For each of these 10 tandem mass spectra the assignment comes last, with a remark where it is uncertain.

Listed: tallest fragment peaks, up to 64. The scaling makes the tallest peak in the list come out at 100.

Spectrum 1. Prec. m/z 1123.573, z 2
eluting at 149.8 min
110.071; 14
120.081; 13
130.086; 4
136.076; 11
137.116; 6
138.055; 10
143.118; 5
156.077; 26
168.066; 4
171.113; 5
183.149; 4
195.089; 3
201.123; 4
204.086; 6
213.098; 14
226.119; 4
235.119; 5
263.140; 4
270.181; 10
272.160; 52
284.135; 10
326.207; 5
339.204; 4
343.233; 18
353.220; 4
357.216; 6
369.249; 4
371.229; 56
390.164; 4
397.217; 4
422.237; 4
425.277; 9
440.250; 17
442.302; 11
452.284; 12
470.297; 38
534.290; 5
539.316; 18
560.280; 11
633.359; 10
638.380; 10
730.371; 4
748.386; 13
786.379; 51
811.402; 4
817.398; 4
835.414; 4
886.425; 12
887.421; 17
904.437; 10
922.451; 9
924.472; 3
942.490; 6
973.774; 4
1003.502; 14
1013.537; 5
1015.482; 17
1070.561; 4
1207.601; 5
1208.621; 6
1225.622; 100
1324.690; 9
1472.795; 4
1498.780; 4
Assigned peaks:
m/z 156.077: y1 +H
m/z 213.098: y2 +G
m/z 284.135: y3 +A
m/z 397.217: y4 +L
m/z 560.280: y5 +Y
m/z 786.379: y7 +PE
m/z 887.421: y8 +T
m/z 1015.482: y10 +GA
m/z 1225.622: y12 +PI
m/z 1324.690: y13 +V
m/z 272.160: b3 +TGL
m/z 371.229: b4 +V
m/z 470.297: b5 +V
m/z 633.359: b6 +Y
m/z 748.386: b7 +D
m/z 835.414: b8 +S
m/z 922.451: b9 +S
m/z 195.089: y2-18
m/z 1207.601: y12-18
m/z 353.220: b4-18
m/z 452.284: b5-18
m/z 730.371: b7-18
m/z 904.437: b9-18
m/z 1003.502: b10-18
m/z 343.233: a4
m/z 442.302: a5
m/z 143.118: internal-GL-28
m/z 171.113: internal-GL
m/z 263.140: internal-VY
m/z 270.181: internal-GLV
m/z 339.204: internal-PIGA
m/z 369.249: internal-GLVV
m/z 390.164: internal-PEY
m/z 440.250: internal-PIGAT
m/z 110.071: imm H
m/z 136.076: imm Y
Peptide: TGLVVYDSSVPIGATPEYLAGH [99%]
Formula: C102H156N24O33
Calculated monoisotopic mass: 2245.1267 Da
Matched intensity: 78%
Backbone bonds with an ion: 16 of 21
From protein: 28S rRNA (cytosine(4447)-C(5))-methyltransferase (NOP2, P46087)

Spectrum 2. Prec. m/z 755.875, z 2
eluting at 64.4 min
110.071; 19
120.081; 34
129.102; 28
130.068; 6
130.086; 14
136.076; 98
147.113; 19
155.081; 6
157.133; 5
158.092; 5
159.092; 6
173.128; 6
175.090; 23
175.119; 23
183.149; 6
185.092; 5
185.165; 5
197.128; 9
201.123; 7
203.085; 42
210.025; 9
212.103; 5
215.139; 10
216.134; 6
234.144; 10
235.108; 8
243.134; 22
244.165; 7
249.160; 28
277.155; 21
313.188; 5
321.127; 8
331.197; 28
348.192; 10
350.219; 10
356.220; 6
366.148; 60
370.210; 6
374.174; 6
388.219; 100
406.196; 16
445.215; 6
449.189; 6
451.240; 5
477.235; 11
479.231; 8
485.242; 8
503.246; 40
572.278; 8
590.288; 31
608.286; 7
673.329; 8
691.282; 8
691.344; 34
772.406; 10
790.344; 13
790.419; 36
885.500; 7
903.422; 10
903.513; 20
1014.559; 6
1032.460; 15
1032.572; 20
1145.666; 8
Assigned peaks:
m/z 147.113: y1 +K
m/z 234.144: y2 +S
m/z 331.197: y3 +P
m/z 388.219: y4 +G
m/z 503.246: y5 +N(+0.98)
m/z 203.085: b2 +MA
m/z 366.148: b3 +Y
m/z 479.231: b4 +L
m/z 129.102: y1-18
m/z 130.086: y1-17
m/z 216.134: y2-18
m/z 313.188: y3-18
m/z 370.210: y4-18
m/z 175.090: a2
m/z 451.240: a4
m/z 155.081: internal-GP
m/z 173.128: internal-VT-28
m/z 185.092: internal-PS
m/z 201.123: internal-VT
m/z 215.139: internal-LE-28
m/z 235.108: internal-AY
m/z 243.134: internal-LE
m/z 249.160: internal-YL-28
m/z 277.155: internal-YL
m/z 348.192: internal-AYL
m/z 356.220: internal-LEI
m/z 406.196: internal-YLE
m/z 477.235: internal-AYLE
m/z 136.076: imm Y
Peptide: MAYLEIVTSN(+0.98)GPSK [99%]
Formula: C66H107N15O23S
Calculated monoisotopic mass: 1509.7385 Da
Matched intensity: 60%
Backbone bonds with an ion: 8 of 13
From protein: Chymase (CMA1, P23946)

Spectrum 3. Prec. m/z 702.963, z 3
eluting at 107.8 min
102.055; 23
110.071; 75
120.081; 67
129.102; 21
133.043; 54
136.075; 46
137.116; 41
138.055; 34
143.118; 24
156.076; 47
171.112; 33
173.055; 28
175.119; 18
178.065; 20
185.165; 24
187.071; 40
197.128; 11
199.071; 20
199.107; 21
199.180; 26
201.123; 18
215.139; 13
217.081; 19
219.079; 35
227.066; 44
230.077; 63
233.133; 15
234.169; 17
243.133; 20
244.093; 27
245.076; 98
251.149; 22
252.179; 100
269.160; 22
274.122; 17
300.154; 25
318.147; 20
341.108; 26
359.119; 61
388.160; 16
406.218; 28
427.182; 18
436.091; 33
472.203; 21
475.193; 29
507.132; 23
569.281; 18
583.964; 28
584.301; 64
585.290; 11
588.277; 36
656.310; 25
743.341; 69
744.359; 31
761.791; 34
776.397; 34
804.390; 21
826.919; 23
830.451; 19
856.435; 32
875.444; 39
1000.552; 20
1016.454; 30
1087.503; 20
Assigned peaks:
m/z 156.076: y1 +H
m/z 269.160: y2 +I
m/z 406.218: y3 +H
m/z 569.281: y4 +Y
m/z 656.310: y5 +S
m/z 743.341: y6 +S
m/z 856.435: y7 +I
m/z 1016.454: y8 +C(+57.02)
m/z 1087.503: y9 +A
m/z 761.791: y12(2+) +C(+57.02)C(+57.02)D
m/z 173.055: b2 +DG
m/z 230.077: b3 +G
m/z 359.119: b4 +E
m/z 472.203: b5 +L
m/z 585.290: b6 +L
m/z 251.149: y2-18
m/z 341.108: b4-18
m/z 244.093: internal-GGE
m/z 300.154: internal-GEL
m/z 388.160: internal-SYH
m/z 436.091: internal-C(+57.02)C(+57.02)D
m/z 475.193: internal-SSYH
m/z 507.132: internal-C(+57.02)C(+57.02)DA
m/z 102.055: imm E
m/z 110.071: imm H
m/z 133.043: imm C(cam)
m/z 136.075: imm Y
Peptide: DGGELLC(+57.02)C(+57.02)DAC(+57.02)ISSYHIH [99%]
Formula: C86H131N25O31S3
Calculated monoisotopic mass: 2105.8605 Da
Matched intensity: 44%
Backbone bonds with an ion: 14 of 17
From protein: Chromodomain-helicase-DNA-binding protein 3 (CHD3, Q12873)

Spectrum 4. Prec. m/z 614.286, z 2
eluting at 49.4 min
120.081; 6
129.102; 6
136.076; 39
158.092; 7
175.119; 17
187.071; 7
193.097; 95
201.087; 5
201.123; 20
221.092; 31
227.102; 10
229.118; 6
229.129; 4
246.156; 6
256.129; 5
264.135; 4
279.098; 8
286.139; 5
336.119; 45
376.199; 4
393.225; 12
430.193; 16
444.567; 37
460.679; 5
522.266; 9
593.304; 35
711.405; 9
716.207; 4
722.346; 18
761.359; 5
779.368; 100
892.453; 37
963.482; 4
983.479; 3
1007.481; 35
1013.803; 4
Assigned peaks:
m/z 175.119: y1 +R
m/z 246.156: y2 +A
m/z 393.225: y3 +F
m/z 522.266: y4 +E
m/z 593.304: y5 +A
m/z 722.346: y6 +E
m/z 779.368: y7 +G
m/z 892.453: y8 +L
m/z 1007.481: y9 +D
m/z 221.092: b2 +GY
m/z 336.119: b3 +D
m/z 158.092: y1-17
m/z 229.129: y2-17
m/z 376.199: y3-17
m/z 761.359: y7-18
m/z 193.097: a2
m/z 187.071: internal-GE
m/z 201.087: internal-EA
m/z 201.123: internal-DL-28
m/z 229.118: internal-DL
m/z 279.098: internal-YD
m/z 286.139: internal-DLG
m/z 120.081: imm F
m/z 136.076: imm Y
Peptide: GYDLGEAEFAR [99%]
Formula: C54H78N14O19
Calculated monoisotopic mass: 1226.5568 Da
Matched intensity: 84%
Backbone bonds with an ion: 9 of 10
From protein: Alpha-actinin-2 (ACTN2, P35609)

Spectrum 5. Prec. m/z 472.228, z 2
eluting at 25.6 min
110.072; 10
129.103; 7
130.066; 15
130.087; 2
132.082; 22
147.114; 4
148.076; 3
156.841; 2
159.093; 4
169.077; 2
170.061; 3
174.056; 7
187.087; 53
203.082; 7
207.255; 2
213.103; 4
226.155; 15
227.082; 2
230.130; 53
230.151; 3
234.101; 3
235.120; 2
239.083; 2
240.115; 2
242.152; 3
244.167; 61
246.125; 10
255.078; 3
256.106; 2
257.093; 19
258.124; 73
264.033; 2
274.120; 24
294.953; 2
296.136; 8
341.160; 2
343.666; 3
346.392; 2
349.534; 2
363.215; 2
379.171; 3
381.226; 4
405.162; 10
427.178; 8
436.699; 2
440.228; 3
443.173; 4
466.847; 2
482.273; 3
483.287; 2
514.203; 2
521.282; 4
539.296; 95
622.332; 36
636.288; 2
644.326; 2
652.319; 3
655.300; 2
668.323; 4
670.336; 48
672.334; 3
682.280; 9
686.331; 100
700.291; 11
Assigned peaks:
m/z 147.114: y1 +K
m/z 244.167: y2 +P
m/z 381.226: y3 +H
m/z 482.273: y4 +T
m/z 539.296: y5 +G
m/z 686.331: y6 +M(+15.99)
m/z 343.666: y6(2+)
m/z 258.124: b2 +AW
m/z 405.162: b3 +M(+15.99)
m/z 700.291: b6 +GTH
m/z 129.103: y1-18
m/z 130.087: y1-17
m/z 226.155: y2-18
m/z 363.215: y3-18
m/z 521.282: y5-18
m/z 622.332: y6-64
m/z 668.323: y6-18
m/z 240.115: b2-18
m/z 341.160: b3-64
m/z 636.288: b6-64
m/z 682.280: b6-18
m/z 230.130: a2
m/z 440.228: parent-64(2+)
m/z 235.120: internal-HP
m/z 296.136: internal-GTH
m/z 443.173: internal-M(+15.99)GTH
m/z 110.072: imm H
m/z 159.093: imm W
Peptide: AWM(+15.99)GTHPK [99%]
Formula: C42H62N12O11S
Calculated monoisotopic mass: 942.4382 Da
Matched intensity: 66%
Backbone bonds with an ion: 6 of 7
From protein: tRNA-splicing endonuclease subunit Sen15 (TSEN15, Q8WW01)

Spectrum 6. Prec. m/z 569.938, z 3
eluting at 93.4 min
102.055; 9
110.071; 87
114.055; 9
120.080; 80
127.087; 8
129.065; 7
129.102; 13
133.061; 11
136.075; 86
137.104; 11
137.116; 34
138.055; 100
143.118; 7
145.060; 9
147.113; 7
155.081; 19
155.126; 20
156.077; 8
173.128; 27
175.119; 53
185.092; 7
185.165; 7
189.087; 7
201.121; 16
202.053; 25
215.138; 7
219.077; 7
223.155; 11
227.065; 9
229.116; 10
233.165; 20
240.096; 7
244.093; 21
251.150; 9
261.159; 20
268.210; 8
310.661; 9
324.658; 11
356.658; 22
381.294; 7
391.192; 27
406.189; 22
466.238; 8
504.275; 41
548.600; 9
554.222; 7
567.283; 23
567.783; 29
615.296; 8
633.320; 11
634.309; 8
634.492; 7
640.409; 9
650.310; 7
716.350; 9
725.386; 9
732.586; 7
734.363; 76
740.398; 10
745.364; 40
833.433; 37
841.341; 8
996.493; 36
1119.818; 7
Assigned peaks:
m/z 175.119: y1 +R
m/z 391.192: y3 +TD
m/z 504.275: y4 +L
m/z 633.320: y5 +E
m/z 734.363: y6 +T
m/z 833.433: y7 +V
m/z 996.493: y8 +Y
m/z 567.283: y9(2+) +H
m/z 745.364: y12(2+) +DQL
m/z 219.077: b2 +AM(+15.99)
m/z 356.658: b6(2+)
m/z 716.350: y6-18
m/z 155.081: b2-64
m/z 650.310: b11-18(2+)
m/z 548.600: parent-64(3+)
m/z 173.128: internal-VT-28
m/z 201.121: internal-VT
m/z 215.138: internal-LT
m/z 223.155: internal-LH-28
m/z 244.093: internal-DQ
m/z 251.150: internal-LH
m/z 102.055: imm E
m/z 110.071: imm H
m/z 136.075: imm Y
m/z 567.783: y9(2+) M+1
Peptide: AM(+15.99)DQLHYVTELTDR [99%]
Formula: C72H114N20O26S
Calculated monoisotopic mass: 1706.7934 Da
Matched intensity: 56%
Backbone bonds with an ion: 9 of 13
From protein: Guanylate-binding protein 2 (GBP2, P32456)

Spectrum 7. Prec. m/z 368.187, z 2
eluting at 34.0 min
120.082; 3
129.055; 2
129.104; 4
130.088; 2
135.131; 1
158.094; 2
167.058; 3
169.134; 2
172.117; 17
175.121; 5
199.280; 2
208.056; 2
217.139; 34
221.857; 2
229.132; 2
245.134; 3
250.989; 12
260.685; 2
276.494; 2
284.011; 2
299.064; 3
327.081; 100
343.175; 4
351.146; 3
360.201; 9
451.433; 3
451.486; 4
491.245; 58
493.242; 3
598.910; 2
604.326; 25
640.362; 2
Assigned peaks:
m/z 175.121: y1 +R
m/z 360.201: y3 +NA
m/z 491.245: y4 +M
m/z 604.326: y5 +L
m/z 245.134: b2 +ML
m/z 158.094: y1-17
m/z 229.132: y2-17
m/z 343.175: y3-17
m/z 217.139: a2
Peptide: MLMNAR [95%]
Formula: C29H54N10O8S2
Calculated monoisotopic mass: 734.3568 Da
Matched intensity: 44%
Backbone bonds with an ion: 4 of 5

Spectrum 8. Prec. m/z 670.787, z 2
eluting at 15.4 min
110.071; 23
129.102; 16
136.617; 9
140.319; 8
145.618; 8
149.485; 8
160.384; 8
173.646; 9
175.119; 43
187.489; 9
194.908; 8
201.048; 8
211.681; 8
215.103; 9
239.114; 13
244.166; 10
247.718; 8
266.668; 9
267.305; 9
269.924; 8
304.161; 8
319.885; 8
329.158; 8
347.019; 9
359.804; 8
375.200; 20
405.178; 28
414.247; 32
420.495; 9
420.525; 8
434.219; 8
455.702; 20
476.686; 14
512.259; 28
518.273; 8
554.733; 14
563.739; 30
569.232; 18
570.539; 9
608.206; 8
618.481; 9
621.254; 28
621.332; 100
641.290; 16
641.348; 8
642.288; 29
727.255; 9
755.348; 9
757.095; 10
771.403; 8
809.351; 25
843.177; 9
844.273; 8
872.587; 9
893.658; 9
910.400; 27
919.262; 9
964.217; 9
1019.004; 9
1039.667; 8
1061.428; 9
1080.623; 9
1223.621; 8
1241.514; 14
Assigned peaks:
m/z 175.119: y1 +R
m/z 304.161: y2 +E
m/z 375.200: y3 +A
m/z 512.259: y4 +H
m/z 809.351: y6 +HC(+57.02)
m/z 405.178: y6(2+)
m/z 910.400: y7 +T
m/z 455.702: y7(2+)
m/z 563.739: y9(2+) +SE
m/z 621.254: y10(2+) +D
m/z 215.103: b2 +VD
m/z 554.733: y9-18(2+)
m/z 110.071: imm H
Peptide: VDSETHC(+57.02)HAER [99%]
Formula: C52H81N19O21S
Calculated monoisotopic mass: 1339.5575 Da
Matched intensity: 33%
Backbone bonds with an ion: 8 of 10
From protein: DNA dC->dU-editing enzyme APOBEC-3C (APOBEC3C, Q9NRW3)

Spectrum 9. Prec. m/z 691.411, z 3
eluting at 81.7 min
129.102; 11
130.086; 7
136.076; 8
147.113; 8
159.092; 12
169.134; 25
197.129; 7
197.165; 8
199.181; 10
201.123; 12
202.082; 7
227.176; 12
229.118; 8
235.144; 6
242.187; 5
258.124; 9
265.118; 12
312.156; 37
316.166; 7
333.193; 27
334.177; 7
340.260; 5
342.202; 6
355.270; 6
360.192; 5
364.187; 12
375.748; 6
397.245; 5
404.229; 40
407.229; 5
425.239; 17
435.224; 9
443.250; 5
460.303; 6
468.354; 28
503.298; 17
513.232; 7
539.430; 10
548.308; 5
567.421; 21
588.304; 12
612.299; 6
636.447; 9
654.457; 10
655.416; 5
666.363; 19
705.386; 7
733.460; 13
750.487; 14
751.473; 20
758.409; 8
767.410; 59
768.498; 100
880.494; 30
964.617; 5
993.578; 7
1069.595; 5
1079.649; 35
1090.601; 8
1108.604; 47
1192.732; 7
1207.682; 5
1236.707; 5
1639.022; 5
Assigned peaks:
m/z 147.113: y1 +K
m/z 333.193: y2 +W
m/z 404.229: y3 +A
m/z 503.298: y4 +V
m/z 666.363: y5 +Y
m/z 767.410: y6 +T
m/z 880.494: y7 +L
m/z 993.578: y8 +I
m/z 1108.604: y9 +D
m/z 1207.682: y10 +V
m/z 242.187: b2 +KL
m/z 355.270: b3 +L
m/z 468.354: b4 +I
m/z 567.421: b5 +V
m/z 654.457: b6 +S
m/z 768.498: b7 +N
m/z 964.617: b9 +PV
m/z 1079.649: b10 +D
m/z 1192.732: b11 +I
m/z 129.102: y1-18
m/z 130.086: y1-17
m/z 316.166: y2-17
m/z 1090.601: y9-18
m/z 169.134: b3-18(2+)
m/z 636.447: b6-18
m/z 750.487: b7-18
m/z 751.473: b7-17
m/z 375.748: b7-18(2+)
m/z 539.430: a5
m/z 197.129: internal-PV
m/z 199.181: internal-LL-28
m/z 201.123: internal-DI-28
m/z 202.082: internal-SN
m/z 227.176: internal-LL
m/z 229.118: internal-DI
m/z 258.124: internal-AW
m/z 265.118: internal-TY
m/z 312.156: internal-PVD
m/z 334.177: internal-YVA
m/z 340.260: internal-LLI
m/z 342.202: internal-DIL
m/z 364.187: internal-TYV
m/z 425.239: internal-PVDI
m/z 435.224: internal-TYVA
m/z 443.250: internal-DILT
m/z 136.076: imm Y
m/z 159.092: imm W
Peptide: KLLIVSNPVDILTYVAWK [80%] / KLIIVSNPVDILTYVAWK [15%]
Leucine and isoleucine cannot be told apart here.

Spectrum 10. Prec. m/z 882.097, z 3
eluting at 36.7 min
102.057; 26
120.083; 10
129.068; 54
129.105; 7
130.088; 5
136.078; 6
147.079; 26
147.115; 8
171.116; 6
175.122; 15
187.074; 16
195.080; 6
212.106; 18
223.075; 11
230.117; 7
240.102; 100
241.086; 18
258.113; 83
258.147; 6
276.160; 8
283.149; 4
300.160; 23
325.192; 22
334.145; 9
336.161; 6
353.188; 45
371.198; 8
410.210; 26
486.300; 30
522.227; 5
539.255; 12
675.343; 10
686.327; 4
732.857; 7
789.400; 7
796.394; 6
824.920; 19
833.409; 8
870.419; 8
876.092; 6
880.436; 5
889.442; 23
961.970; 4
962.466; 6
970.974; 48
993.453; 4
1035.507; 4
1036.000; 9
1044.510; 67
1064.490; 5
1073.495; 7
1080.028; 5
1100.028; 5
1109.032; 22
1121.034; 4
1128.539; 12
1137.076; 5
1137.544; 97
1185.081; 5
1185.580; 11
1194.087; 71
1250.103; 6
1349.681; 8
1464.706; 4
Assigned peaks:
m/z 1349.681: y11
m/z 1464.706: y12 +D
m/z 732.857: y12(2+)
m/z 824.920: y14(2+) +AL
m/z 889.442: y15(2+) +E
m/z 970.974: y16(2+) +Y
m/z 1044.510: y17(2+) +F
m/z 1109.032: y18(2+) +E
m/z 1137.544: y19(2+) +G
m/z 1194.087: y20(2+) +L
m/z 796.394: y20(3+)
m/z 789.400: y7-18
m/z 880.436: y15-18(2+)
m/z 961.970: y16-18(2+)
m/z 962.466: y16-17(2+)
m/z 1035.507: y17-18(2+)
m/z 1036.000: y17-17(2+)
m/z 1100.028: y18-18(2+)
m/z 1128.539: y19-18(2+)
m/z 1185.081: y20-18(2+)
m/z 1185.580: y20-17(2+)
m/z 876.092: parent-18(3+)
m/z 120.083: imm F
m/z 136.078: imm Y
Peptide: EQLGEFYEALDC(+57.02)LRIPKSDVVY [60%]

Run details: Sample from Homo sapiens. MS2 fragmentation method: HCD.